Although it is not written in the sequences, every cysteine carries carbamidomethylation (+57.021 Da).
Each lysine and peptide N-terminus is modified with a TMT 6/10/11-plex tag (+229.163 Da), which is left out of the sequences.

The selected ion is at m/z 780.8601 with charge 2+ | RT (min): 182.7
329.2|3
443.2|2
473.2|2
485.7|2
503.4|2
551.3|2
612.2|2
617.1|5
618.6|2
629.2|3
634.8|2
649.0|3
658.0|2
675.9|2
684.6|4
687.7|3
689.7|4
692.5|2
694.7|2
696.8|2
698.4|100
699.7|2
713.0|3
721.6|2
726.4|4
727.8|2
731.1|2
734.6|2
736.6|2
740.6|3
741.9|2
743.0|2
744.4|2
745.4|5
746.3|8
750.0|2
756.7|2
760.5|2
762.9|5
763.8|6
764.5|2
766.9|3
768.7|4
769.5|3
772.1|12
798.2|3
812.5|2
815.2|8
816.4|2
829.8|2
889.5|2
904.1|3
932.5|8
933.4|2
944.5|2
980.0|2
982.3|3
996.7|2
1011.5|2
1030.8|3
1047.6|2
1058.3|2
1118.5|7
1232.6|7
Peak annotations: {"y2 +YF": 329.2, "y5 +GEN": 629.2, "y6 +W": 815.2, "y8 +NE": 1058.3, "b5": 746.3, "b6 +W": 932.5, "b8 +GE": 1118.5, "b9 +N": 1232.6, "y6-NH3": 798.2, "precursor-H2O^2": 772.1, "y6 iso1": 816.4, "b6 iso1": 933.4}
Match: TTANEWGENYF - 99%
Theoretical neutral mass: 1559.7095 Da | Precursor mass error: -2.5 ppm | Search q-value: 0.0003 | Protein match: Glycogen [starch] synthase, liver (Gys2, P17625) | Position in protein: 54-64 | Organism: Rattus norvegicus

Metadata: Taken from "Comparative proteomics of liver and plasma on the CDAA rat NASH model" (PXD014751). Source organism: Rattus norvegicus. Recorded for this sample: strain: Han Wistar (RjHan:WI); time: 12 weeks on diet; diet: CDAA and CSAA animals mixed in one TMT plex. Digest: trypsin. The fragmentation method was CID, and the measurements were made on Orbitrap Fusion Lumos. MS2 resolution: low (0.5 m/z tolerance).